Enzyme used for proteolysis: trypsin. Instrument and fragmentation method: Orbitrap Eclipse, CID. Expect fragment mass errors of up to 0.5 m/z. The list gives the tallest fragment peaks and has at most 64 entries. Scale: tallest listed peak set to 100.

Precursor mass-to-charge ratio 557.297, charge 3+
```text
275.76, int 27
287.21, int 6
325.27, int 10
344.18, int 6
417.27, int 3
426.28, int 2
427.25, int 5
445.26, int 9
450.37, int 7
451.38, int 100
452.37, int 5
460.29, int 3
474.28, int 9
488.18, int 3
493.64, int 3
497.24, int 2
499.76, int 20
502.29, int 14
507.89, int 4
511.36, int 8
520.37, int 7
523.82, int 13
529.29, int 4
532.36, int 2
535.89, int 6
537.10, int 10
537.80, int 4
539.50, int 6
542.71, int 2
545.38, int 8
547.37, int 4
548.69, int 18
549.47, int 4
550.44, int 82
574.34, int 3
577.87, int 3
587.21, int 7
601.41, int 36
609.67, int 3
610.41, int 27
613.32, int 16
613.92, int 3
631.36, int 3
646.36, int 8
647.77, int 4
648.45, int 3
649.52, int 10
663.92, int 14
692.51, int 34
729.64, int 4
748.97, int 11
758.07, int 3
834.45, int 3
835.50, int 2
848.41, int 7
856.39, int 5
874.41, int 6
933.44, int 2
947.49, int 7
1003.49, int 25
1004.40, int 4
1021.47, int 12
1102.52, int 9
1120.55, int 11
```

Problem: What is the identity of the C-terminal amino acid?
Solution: K, lysine.

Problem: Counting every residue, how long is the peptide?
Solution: Number of residues: 13.

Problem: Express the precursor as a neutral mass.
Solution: That works out to 1668.869 Da: (m/z − 1.00728) × 3.

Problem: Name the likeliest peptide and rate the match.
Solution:
  (+42.01)-MLGTEGGEGFVVK(+304.21) [0.99]

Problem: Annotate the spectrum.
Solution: 451.38 is y1 | 550.44 is y2 | 601.41 is b12-H2O++ | 692.51 is y11++ | 610.41 is b12++ | 275.76 is y2++ | 1003.49 is b10-H2O | 548.69 is y8++ | 613.32 is y9++ or b6-H2O | 502.29 is b10-H2O++ | 663.92 is y10++ | 1021.47 is b10 | 748.97 is y12++ | 1120.55 is b11 | 325.27 is y3++ | 649.52 is y3 | 1102.52 is b11-H2O | 445.26 is b4 | 520.37 is y7++ | 287.21 is b2 | 344.18 is b3 | 874.41 is b9 | 856.39 is b9-H2O | 452.37 is y1 iso1 | 1004.40 is b10-H2O iso1 | 631.36 is b6 | 574.34 is b5 | 417.27 is a4

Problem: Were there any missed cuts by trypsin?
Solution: No site was missed.

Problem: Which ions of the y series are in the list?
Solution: y1, y2, y3, y7, y8, y10, y11 and y12.

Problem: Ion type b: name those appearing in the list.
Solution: b2, b3, b4, b5, b6, b9, b10, b11 and b12.